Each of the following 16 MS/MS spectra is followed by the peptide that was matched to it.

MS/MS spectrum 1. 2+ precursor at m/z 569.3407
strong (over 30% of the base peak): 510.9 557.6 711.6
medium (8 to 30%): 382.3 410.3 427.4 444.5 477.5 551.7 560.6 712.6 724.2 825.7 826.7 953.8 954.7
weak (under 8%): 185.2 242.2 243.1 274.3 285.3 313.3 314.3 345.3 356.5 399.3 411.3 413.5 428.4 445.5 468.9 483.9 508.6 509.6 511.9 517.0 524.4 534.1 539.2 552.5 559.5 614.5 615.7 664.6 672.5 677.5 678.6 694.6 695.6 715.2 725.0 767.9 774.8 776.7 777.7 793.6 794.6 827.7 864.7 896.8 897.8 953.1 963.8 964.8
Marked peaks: y3 at 345.3 | y4 at 444.5 | y5 at 557.6 | y6 at 614.5 | y7 at 711.6 | y7²⁺ at 356.5 | y8 at 825.7 | y8²⁺ at 413.5 | y9 at 896.8 | y10 at 953.8 | y10²⁺ at 477.5 | y11²⁺ at 534.1 | b3 at 242.2 | b4 at 313.3 | b5 at 427.4 | b9 at 793.6 | b10 at 864.7 | b11 at 963.8 | b5-NH3 at 410.3 | b8-NH3 at 677.5 | b9-NH3 at 776.7 | p-H2O²⁺ at 560.6 | b5-NH3 M+1 at 411.3 | b5 M+1 at 428.4 | y4 M+1 at 445.5 | y6 M+1 at 615.7 | b8-NH3 M+1 at 678.6 | y7 M+1 at 712.6 | b9-NH3 M+1 at 777.7 | b9 M+1 at 794.6 | y8 M+1 at 826.7 | y9 M+1 at 897.8 | y10 M+1 at 954.7 | b11 M+1 at 964.8
Top candidate: ALGANPGIVAVR
Estimated probability: 99%
Monoisotopic mass: 1136.6666 Da; Error: +0.2 ppm; Share of listed intensity explained: 75%; Bond coverage: 11 of 11; Residues the ladder does not order: none

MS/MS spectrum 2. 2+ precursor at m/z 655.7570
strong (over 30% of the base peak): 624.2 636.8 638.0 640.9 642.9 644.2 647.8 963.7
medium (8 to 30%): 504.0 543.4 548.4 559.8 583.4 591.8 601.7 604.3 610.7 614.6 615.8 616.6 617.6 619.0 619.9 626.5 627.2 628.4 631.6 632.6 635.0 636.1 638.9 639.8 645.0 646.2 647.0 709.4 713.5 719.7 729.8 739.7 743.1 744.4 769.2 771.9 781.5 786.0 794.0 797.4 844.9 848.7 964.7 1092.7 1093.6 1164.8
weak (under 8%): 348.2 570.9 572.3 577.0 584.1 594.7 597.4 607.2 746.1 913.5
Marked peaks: y6 at 604.3 | y9 at 963.7 | y10 at 1092.7 | b3 at 348.2 | y9 M+1 at 964.7
Top candidate: M(ox)AEDEDGDGVEK
Estimated probability: 90%
Monoisotopic mass: 1309.4980 Da; Error: +1.1 ppm; Share of listed intensity explained: 8%; Bond coverage: 3 of 11; Residues the ladder does not order: M1-A2, D4-D6, G7-K12

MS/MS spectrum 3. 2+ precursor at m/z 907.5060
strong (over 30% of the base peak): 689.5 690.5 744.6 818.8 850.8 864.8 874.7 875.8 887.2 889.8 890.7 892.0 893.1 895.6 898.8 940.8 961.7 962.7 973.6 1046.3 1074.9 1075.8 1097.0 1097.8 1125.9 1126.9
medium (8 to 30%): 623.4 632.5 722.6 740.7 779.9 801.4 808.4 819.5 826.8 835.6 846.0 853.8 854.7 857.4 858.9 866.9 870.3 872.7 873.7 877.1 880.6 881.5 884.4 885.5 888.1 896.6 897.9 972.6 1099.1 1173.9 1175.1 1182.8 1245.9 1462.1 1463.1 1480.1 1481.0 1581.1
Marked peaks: y6 at 632.5 | y7 at 689.5 | y9 at 874.7 | y10 at 961.7 | y11 at 1074.9 | y12 at 1173.9 | b8 at 740.7 | b9 at 853.8 | b10 at 940.8 | b12 at 1125.9 | b13 at 1182.8 | b16 at 1480.1 | b17 at 1581.1 | b8-H2O at 722.6 | b16-H2O at 1462.1 | p-H2O²⁺ at 898.8 | y7 M+1 at 690.5 | y10 M+1 at 962.7 | y11 M+1 at 1075.8 | b12 M+1 at 1126.9 | b16 M+1 at 1481.0
Top candidate: SLAAVQAVLSGQGPSITSK
Estimated probability: 90%
Monoisotopic mass: 1812.9945 Da; Error: +1.6 ppm; Share of listed intensity explained: 36%; Bond coverage: 8 of 18; Residues the ladder does not order: S1-A7, G11-Q12, P14-I16, S18-K19

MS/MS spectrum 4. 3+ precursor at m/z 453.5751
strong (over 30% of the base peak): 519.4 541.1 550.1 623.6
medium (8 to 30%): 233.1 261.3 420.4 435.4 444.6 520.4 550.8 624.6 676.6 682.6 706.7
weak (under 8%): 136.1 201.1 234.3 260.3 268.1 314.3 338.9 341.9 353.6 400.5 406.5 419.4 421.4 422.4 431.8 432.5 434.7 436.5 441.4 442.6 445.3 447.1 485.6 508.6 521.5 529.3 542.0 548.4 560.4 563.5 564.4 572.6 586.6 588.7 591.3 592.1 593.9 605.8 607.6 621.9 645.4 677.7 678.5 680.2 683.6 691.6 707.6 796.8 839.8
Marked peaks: y2 at 260.3 | y5 at 676.6 | y5²⁺ at 338.9 | y9²⁺ at 623.6 | b8²⁺ at 550.1 | b6²⁺ or y6²⁺ at 420.4 | y5 M+1 at 677.7
Top candidate: IYNEYRPYLK
Estimated probability: 99%
Monoisotopic mass: 1357.7030 Da; Error: +0.3 ppm; Share of listed intensity explained: 45%; Bond coverage: 3 of 9; Residues the ladder does not order: Y2-Y5, R6-Y8, L9-K10

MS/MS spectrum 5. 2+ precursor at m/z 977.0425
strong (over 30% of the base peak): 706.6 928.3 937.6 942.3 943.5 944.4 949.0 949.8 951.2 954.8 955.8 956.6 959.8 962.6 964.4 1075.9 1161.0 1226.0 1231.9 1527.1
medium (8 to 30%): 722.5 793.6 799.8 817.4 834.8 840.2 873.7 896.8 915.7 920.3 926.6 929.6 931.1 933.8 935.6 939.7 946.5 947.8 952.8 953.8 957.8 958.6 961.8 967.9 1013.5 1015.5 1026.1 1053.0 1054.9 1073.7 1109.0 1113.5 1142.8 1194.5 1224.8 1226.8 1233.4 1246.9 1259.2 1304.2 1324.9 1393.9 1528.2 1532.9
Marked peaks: y10 at 959.8 | y12 at 1073.7 | y13 at 1161.0 | y14 at 1231.9 | y17 at 1527.1 | b8 at 722.5 | b9 at 793.6 | b11 at 937.6 | y13-H2O at 1142.8 | y17 M+1 at 1528.2
Top candidate: LGGAKPVVASGGGDIISAGQAK
Estimated probability: 90%
Monoisotopic mass: 1952.0691 Da; Error: +0.7 ppm; Share of listed intensity explained: 21%; Bond coverage: 6 of 21; Residues the ladder does not order: L1-K5, P6-V8, G13-K22

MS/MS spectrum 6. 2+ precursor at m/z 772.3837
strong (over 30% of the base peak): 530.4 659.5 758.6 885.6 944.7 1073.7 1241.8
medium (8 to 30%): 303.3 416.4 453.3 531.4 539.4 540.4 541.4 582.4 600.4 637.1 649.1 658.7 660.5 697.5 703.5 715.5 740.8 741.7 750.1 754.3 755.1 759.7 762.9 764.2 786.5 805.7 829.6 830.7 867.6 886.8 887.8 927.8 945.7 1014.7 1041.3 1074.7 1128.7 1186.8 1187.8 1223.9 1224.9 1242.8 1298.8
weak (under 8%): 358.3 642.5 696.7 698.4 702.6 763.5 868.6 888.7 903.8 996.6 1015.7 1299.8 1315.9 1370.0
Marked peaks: y3 at 303.3 | y4 at 416.4 | y5 at 530.4 | y6 at 659.5 | y7 at 758.6 | y8 at 829.6 | y9 at 944.7 | y10 at 1073.7 | y11 at 1186.8 | y12 at 1315.9 | y12²⁺ at 658.7 | b3 at 358.3 | b5 at 600.4 | b6 at 715.5 | b7 at 786.5 | b8 at 885.6 | b9 at 1014.7 | b10 at 1128.7 | b11 at 1241.8 | b12 at 1298.8 | b13 at 1370.0 | y6-NH3 at 642.5 | b5-H2O at 582.4 | b6-H2O at 697.5 | b8-H2O at 867.6 | b9-H2O at 996.6 | b11-H2O at 1223.9 | p-H2O²⁺ at 763.5 | y5 M+1 at 531.4 | y6 M+1 at 660.5 | b6-H2O M+1 at 698.4 | y7 M+1 at 759.7 | y8 M+1 at 830.7 | b8-H2O M+1 at 868.6 | b8 M+1 at 886.8 | y9 M+1 at 945.7 | b9 M+1 at 1015.7 | y10 M+1 at 1074.7 | y11 M+1 at 1187.8 | b11-H2O M+1 at 1224.9 | b11 M+1 at 1242.8 | b12 M+1 at 1299.8
Top candidate: EVELEDAVENIGAR
Estimated probability: 99%
Monoisotopic mass: 1542.7526 Da; Error: +0.2 ppm; Share of listed intensity explained: 79%; Bond coverage: 12 of 13; Residues the ladder does not order: E1-V2

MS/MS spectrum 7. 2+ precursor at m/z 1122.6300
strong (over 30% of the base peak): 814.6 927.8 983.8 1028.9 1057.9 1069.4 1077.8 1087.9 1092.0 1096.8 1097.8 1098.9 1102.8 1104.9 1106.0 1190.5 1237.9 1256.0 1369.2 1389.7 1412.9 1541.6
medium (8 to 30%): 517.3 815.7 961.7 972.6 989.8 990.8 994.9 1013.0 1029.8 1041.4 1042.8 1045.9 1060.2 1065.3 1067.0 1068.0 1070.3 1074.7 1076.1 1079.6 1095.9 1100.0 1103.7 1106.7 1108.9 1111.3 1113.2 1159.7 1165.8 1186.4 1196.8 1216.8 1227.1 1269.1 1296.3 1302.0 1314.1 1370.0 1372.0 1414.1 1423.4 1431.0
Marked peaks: y5 at 517.3 | y8 at 814.6 | y9 at 927.8 | y10 at 1028.9 | y13 at 1256.0 | y14 at 1369.2 | y19²⁺ at 983.8 | y20²⁺ at 1065.3 | b8 at 989.8 | b11 at 1216.8 | b13 at 1431.0 | b8-NH3 at 972.6 | b13-H2O at 1412.9 | a8 at 961.7 | y8 M+1 at 815.7 | y14 M+1 at 1370.0 | b13-H2O M+1 at 1414.1
Top candidate: DYLQDQLLGAVTIPLSTLVGK
Estimated probability: 90%
Monoisotopic mass: 2243.2413 Da; Error: +1.8 ppm; Share of listed intensity explained: 28%; Bond coverage: 8 of 20; Residues the ladder does not order: L3-L7, G9-V11, P14-S16, T17-K21

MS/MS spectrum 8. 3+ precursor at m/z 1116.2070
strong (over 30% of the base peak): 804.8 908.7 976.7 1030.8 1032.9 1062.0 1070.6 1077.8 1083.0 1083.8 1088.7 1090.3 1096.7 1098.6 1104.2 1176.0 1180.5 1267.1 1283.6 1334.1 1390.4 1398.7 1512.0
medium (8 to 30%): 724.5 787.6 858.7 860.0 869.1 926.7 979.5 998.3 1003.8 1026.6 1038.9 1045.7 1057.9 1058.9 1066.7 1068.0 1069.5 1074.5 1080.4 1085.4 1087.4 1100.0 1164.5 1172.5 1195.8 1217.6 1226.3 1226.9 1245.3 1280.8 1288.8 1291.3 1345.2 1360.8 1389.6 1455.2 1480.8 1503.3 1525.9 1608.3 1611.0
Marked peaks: y7 at 787.6 | y8 at 858.7 | y10 at 1030.8 | y12 at 1267.1 | y15²⁺ at 804.8 | y16²⁺ at 869.1 | y17²⁺ at 926.7 | y22²⁺ at 1176.0 | y23²⁺ at 1226.3 | y29²⁺ at 1512.0 | b11 at 1096.7 | b16 at 1611.0 | b24²⁺ at 1245.3 | b25²⁺ at 1280.8
Top candidate: VPQNIETGGTVEGNVDEPEDHVATAPEITEAK
Estimated probability: 90%
Monoisotopic mass: 3345.5848 Da; Error: +4.3 ppm; Share of listed intensity explained: 27%; Bond coverage: 11 of 31; Residues the ladder does not order: V1-Q3, N4-G9, E12-V15, P18-D20, H21-V22, A23-T24, P26-K32

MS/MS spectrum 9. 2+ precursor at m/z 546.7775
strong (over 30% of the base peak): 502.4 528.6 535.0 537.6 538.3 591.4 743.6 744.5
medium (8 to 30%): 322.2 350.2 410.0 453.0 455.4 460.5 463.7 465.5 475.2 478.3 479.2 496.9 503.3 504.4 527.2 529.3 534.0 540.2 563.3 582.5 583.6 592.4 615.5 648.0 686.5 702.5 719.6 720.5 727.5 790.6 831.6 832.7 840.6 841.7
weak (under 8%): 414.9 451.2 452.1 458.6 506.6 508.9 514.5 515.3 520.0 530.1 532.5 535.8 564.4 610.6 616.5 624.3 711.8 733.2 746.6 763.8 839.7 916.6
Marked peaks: y4 at 502.4 | y5 at 615.5 | y6 at 686.5 | y7 at 743.6 | y8²⁺ at 465.5 | b2 at 350.2 | b4 at 478.3 | b5 at 591.4 | a2 at 322.2 | p-H2O²⁺ at 537.6 | y4 M+1 at 503.3 | b5 M+1 at 592.4 | y5 M+1 at 616.5 | y7 M+1 at 744.5
Top candidate: YWGAIPETR
Estimated probability: 98%
Monoisotopic mass: 1091.5400 Da; Error: +0.4 ppm; Share of listed intensity explained: 45%; Bond coverage: 5 of 8; Residues the ladder does not order: P6-R9

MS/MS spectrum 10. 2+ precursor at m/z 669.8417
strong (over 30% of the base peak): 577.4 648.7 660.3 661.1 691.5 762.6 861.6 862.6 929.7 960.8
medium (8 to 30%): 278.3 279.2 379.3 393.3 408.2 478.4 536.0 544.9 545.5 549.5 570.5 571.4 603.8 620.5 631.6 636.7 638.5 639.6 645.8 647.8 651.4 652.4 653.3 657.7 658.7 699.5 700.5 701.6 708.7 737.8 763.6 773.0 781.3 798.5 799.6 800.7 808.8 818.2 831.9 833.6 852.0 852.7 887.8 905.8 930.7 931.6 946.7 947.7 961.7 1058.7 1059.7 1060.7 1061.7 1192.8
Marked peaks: y2 at 278.3 | y3 at 393.3 | y6 at 691.5 | y7 at 762.6 | y8 at 861.6 | y9 at 960.8 | b3 at 379.3 | b4 at 478.4 | b6 at 648.7 | b8 at 833.6 | b9 at 946.7 | b10 at 1061.7 | b11 at 1192.8 | b9-NH3 at 929.7 | a5 at 549.5 | a6 at 620.5 | y5 or b5 at 577.4 | p-H2O²⁺ at 661.1 | y7 M+1 at 763.6 | y8 M+1 at 862.6 | b9-NH3 M+1 at 930.7 | b9 M+1 at 947.7 | y9 M+1 at 961.7
Top candidate: YSQVVANALDMK
Estimated probability: 99%
Monoisotopic mass: 1337.6649 Da; Error: +2.9 ppm; Share of listed intensity explained: 55%; Bond coverage: 8 of 11; Residues the ladder does not order: Y1-Q3, N7-A8

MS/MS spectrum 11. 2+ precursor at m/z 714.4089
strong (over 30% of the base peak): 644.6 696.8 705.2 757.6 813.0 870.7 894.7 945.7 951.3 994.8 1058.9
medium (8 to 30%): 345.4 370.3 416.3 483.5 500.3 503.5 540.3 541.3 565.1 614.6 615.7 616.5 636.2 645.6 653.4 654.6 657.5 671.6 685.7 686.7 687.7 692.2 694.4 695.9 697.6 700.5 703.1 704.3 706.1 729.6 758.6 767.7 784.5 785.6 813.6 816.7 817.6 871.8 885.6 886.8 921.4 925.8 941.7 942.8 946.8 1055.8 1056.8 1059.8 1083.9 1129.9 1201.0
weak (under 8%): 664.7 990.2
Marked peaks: y4 at 503.5 | y5 at 616.5 | y6 at 729.6 | y7 at 816.7 | y8 at 945.7 | y9 at 1058.9 | y10 at 1129.9 | y11 at 1201.0 | b4 at 370.3 | b5 at 483.5 | b9 at 925.8 | a7 at 671.6 | p-H2O²⁺ at 705.2 | y7 M+1 at 817.6 | y8 M+1 at 946.8 | y9 M+1 at 1059.8
Top candidate: LNAAIESLLNLEK
Estimated probability: 99%
Monoisotopic mass: 1426.8031 Da; Error: +0.1 ppm; Share of listed intensity explained: 26%; Bond coverage: 8 of 12; Residues the ladder does not order: L1-N2, N10-K13

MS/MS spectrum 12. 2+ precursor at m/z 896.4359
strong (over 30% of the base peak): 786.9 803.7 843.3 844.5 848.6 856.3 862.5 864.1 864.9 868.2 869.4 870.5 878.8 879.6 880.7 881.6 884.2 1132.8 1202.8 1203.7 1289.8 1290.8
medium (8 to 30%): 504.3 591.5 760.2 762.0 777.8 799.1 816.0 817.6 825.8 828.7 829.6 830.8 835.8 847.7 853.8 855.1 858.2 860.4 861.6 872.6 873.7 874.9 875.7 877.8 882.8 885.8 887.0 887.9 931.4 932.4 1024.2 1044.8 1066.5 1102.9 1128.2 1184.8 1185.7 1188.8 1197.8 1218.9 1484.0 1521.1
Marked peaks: y8 at 803.7 | y10 at 1044.8 | y12 at 1218.9 | b12 at 1289.8 | b14-H2O at 1484.0 | p-H2O²⁺ at 887.9 | b12 M+1 at 1290.8
Top candidate: EEDLSSSLQGDQLVGSK
Estimated probability: 90%
Monoisotopic mass: 1790.8534 Da; Error: +2.1 ppm; Share of listed intensity explained: 14%; Bond coverage: 4 of 16; Residues the ladder does not order: E1-S5, L8-Q9, G10-Q12, L13-K17

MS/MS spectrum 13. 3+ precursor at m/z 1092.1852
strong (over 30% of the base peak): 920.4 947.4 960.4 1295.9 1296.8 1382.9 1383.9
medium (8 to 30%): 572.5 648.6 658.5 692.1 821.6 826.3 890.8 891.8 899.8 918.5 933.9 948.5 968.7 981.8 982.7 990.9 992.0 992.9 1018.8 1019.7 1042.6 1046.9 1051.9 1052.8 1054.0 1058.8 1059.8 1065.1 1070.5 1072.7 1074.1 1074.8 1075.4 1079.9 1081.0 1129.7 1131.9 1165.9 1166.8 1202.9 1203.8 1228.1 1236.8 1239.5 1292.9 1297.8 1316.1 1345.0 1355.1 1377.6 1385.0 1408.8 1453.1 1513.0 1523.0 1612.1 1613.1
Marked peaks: y6 at 658.5 | y7 at 821.6 | y8 at 968.7 | y11 at 1295.9 | y11²⁺ at 648.6 | y12 at 1382.9 | y12²⁺ at 692.1 | y21²⁺ at 1239.5 | b11 at 1129.7 | b12 at 1292.9 | b15²⁺ at 826.3 | b17²⁺ at 947.4 | b18²⁺ at 990.9 | b24²⁺ at 1345.0 | b25²⁺ at 1408.8 | b18-H2O²⁺ at 981.8 | y11 M+1 at 1296.8 | y12 M+1 at 1383.9
Top candidate: APATSLEKPAYYWGDEISPDDFYAQQGVR
Estimated probability: 90%
Monoisotopic mass: 3273.5255 Da; Error: +2.5 ppm; Share of listed intensity explained: 43%; Bond coverage: 11 of 28; Residues the ladder does not order: A1-K8, P9-Y11, W13-D15, E16-I17, P19-D21, Q26-R29

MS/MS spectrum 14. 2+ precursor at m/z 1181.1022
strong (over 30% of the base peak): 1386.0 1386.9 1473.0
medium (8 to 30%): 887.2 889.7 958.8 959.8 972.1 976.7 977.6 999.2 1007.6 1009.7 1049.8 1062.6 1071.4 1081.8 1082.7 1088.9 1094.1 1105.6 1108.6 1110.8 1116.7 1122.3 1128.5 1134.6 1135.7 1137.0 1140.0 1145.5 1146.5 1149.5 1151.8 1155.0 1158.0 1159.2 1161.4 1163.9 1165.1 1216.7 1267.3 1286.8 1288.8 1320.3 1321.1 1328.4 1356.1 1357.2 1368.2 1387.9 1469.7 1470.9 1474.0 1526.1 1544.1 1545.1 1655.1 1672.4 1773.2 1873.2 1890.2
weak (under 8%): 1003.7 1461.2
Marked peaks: y10 at 1062.6 | y12 at 1288.8 | y13 at 1386.0 | y14 at 1473.0 | y15 at 1544.1 | b8 at 889.7 | b9 at 976.7 | b18 at 1890.2 | b9-H2O at 958.8 | b18-NH3 at 1873.2 | b9 M+1 at 977.6 | y13 M+1 at 1386.9 | y14 M+1 at 1474.0 | y15 M+1 at 1545.1
Top candidate: SLQTFLQASPPETDATTTPLSR
Estimated probability: 90%
Monoisotopic mass: 2360.1860 Da; Error: +1.6 ppm; Share of listed intensity explained: 39%; Bond coverage: 6 of 21; Residues the ladder does not order: S1-Q7, P11-E12, T13-T18, P19-R22

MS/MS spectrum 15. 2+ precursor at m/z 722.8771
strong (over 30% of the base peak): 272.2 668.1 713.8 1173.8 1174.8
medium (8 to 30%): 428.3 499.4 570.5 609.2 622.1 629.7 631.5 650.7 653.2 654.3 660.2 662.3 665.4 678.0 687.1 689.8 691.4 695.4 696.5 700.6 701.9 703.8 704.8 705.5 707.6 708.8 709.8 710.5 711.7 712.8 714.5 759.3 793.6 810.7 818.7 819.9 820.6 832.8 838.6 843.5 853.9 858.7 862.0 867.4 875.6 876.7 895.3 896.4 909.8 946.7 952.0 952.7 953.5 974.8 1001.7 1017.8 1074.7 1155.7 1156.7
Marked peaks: y2 at 272.2 | y4 at 428.3 | y5 at 499.4 | y8 at 875.6 | y11²⁺ at 609.2 | b5 at 570.5 | b8 at 946.7 | b9 at 1017.8 | b10 at 1074.7 | b11 at 1173.8 | y7-H2O at 710.5 | b11-H2O at 1155.7 | p-H2O²⁺ at 713.8 | y8 M+1 at 876.7 | b11 M+1 at 1174.8
Top candidate: DIELVM(ox)TQAGVPR
Estimated probability: 99%
Monoisotopic mass: 1443.7392 Da; Error: +0.3 ppm; Share of listed intensity explained: 37%; Bond coverage: 6 of 12; Residues the ladder does not order: D1-I2, E3-V5, M6-Q8, P12-R13

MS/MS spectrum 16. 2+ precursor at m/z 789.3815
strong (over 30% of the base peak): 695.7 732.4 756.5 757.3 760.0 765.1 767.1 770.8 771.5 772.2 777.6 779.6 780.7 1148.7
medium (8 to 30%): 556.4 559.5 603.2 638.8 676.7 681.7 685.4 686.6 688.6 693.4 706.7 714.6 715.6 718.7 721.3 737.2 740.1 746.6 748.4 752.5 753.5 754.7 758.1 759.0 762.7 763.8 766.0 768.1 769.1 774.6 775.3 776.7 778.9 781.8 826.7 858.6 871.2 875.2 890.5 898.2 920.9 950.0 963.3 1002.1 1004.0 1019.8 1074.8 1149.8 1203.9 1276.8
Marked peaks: y8 at 890.5 | y9 at 1019.8 | y10 at 1148.7 | y11 at 1276.8 | y12²⁺ at 695.7 | b5 at 559.5 | b6 at 688.6 | b10 at 1074.8 | p-H2O²⁺ at 780.7 | y10 M+1 at 1149.8
Top candidate: STLKEEGEEADLEK
Estimated probability: 90%
Monoisotopic mass: 1576.7468 Da; Error: +1.0 ppm; Share of listed intensity explained: 18%; Bond coverage: 6 of 13; Residues the ladder does not order: S1-T2, G7-A10, D11-K14

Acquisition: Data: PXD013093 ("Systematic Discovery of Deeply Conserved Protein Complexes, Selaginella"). The sample was sourced from Selaginella moellendorffii. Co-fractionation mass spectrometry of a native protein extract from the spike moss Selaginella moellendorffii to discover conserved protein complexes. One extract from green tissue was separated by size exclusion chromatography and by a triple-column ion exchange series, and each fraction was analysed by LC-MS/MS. Protein digestion was performed with trypsin. Spectra were acquired on Orbitrap Fusion Lumos. Fragments were measured at unit resolution, so match them within 0.5 m/z.